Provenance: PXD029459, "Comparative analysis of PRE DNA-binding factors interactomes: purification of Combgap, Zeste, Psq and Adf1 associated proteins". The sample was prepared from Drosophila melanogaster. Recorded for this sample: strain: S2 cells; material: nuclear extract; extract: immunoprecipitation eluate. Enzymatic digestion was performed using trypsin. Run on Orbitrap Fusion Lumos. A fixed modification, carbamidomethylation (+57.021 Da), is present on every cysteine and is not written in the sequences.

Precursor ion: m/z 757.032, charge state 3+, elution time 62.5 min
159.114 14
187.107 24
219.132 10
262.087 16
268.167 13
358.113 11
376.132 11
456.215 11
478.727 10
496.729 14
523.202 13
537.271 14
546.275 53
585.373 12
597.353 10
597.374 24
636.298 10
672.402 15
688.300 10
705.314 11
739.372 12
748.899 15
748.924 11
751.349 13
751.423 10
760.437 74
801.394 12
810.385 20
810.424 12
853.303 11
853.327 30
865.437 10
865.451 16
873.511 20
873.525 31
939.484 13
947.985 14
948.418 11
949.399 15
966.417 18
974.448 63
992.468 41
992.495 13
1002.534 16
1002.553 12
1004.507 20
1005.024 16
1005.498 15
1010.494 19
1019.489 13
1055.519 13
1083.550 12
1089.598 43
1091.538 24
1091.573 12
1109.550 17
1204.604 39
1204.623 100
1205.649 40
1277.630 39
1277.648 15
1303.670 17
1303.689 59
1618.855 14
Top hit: CTNFQSDIVDSEIYSHLLK
P(correct): 0.99
Matched intensity: 37%
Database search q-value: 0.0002
Residues whose order the peaks leave open: C1-T2, S6-D7, S15-K19
Peak assignments: 597.374 -> y5; 760.437 -> y6; 873.525 -> y7; 1002.553 -> y8; 1089.598 -> y9; 1204.623 -> y10; 1303.689 -> y11; 1618.855 -> y14; 1004.507 -> y17++; 262.087 -> b2; 376.132 -> b3; 523.202 -> b4; 853.303 -> b7; 966.417 -> b8; 801.394 -> y14-NH3++; 865.437 -> y15-NH3++; 358.113 -> b3-H2O; 751.349 -> p-NH3+++